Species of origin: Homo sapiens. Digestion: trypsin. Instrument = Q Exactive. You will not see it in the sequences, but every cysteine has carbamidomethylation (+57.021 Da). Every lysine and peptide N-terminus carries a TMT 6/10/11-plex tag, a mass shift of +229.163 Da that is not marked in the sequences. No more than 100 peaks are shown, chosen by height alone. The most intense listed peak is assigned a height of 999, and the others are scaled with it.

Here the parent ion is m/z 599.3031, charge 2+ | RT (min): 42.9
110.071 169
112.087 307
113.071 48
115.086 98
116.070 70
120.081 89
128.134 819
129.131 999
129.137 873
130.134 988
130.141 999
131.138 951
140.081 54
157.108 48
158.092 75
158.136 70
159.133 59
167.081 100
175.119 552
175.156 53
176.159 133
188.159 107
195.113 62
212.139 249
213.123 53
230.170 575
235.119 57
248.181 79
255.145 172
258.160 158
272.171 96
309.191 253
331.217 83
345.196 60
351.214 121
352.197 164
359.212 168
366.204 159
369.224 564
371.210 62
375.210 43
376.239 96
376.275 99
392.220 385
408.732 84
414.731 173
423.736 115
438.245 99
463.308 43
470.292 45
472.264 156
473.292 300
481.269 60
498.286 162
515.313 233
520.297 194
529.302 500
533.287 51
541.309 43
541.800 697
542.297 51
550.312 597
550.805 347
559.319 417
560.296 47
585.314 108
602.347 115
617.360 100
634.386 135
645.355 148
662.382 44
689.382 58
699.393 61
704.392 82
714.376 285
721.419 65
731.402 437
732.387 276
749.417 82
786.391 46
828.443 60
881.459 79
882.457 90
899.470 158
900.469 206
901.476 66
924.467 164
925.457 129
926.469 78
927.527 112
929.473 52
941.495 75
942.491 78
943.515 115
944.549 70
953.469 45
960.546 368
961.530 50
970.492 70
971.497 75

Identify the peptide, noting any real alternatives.
#1 ERFS(ph)PPR (confidence 0.99)

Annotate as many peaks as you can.
R-NH3 immonium (112.087) | F immonium (120.081) | tag reporter (128.134) | tag reporter (129.131) | tag reporter (129.137) | tag reporter (130.134) | tag reporter (130.141) | tag reporter (131.138) | y1-H2O (157.108) | y1-NH3 (158.092) | y1 (175.119) | cleaved tag (230.170) | y2-NH3 (255.145) | y2 (272.171) | a1 (331.217) | y3-H2O (351.214) | y3-NH3 (352.197) | b1 (359.212) | b4-H3PO4++ (366.204) | y3 (369.224) | y6-H3PO4++ (371.210) | b5-H3PO4++ (414.731) | y4-H3PO4 (438.245) | b2-NH3 (498.286) | b2 (515.313) | prec-H3PO4++ (550.312) | y5-H3PO4 (585.314) | a3 (634.386) | b3-NH3 (645.355) | b3 (662.382) | b4-H3PO4 (731.402)

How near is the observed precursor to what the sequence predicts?
The computed m/z is 599.3026; the error is therefore +0.9 ppm.

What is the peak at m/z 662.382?
For m/z 662.382, the assignment is b3: the first 3 residues (ERF), charge 1+.

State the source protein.
Serrate RNA effector molecule homolog (SRRT, Q9BXP5), residues 64 to 70.